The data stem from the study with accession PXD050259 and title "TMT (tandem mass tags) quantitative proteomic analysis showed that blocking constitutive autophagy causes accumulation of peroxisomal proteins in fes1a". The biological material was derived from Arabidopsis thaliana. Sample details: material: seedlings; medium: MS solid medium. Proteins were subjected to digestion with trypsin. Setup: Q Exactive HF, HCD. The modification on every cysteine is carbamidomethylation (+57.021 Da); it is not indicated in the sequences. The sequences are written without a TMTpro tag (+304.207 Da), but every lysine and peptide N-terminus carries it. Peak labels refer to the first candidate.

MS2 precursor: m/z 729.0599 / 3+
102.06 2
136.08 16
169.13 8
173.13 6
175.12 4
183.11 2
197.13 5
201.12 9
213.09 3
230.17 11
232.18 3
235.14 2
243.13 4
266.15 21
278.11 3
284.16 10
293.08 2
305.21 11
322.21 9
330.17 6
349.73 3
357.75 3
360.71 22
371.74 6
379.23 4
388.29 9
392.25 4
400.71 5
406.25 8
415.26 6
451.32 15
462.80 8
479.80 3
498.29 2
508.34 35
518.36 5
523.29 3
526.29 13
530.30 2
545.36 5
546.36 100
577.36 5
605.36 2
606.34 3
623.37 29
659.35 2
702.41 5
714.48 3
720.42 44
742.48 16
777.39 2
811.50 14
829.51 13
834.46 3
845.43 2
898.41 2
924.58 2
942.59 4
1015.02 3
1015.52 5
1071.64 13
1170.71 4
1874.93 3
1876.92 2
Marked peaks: [(102.06, "immonium E"), (175.12, "y1"), (305.21, "tag ion"), (392.25, "b1"), (523.29, "b2"), (530.30, "y5"), (659.35, "y6")]
ID: SMPVDKMEEVAQGR (0.90)
Elemental formula: C80[13C]14H159N21[15N]4O29S2
Bond coverage: 5 of 13
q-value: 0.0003
Protein: Serine protease SPPA, chloroplastic (SPPA, Q9C9C0)
Observed mass: 2184.158 Da
Residues whose order the peaks leave open: P3-E8, V10-G13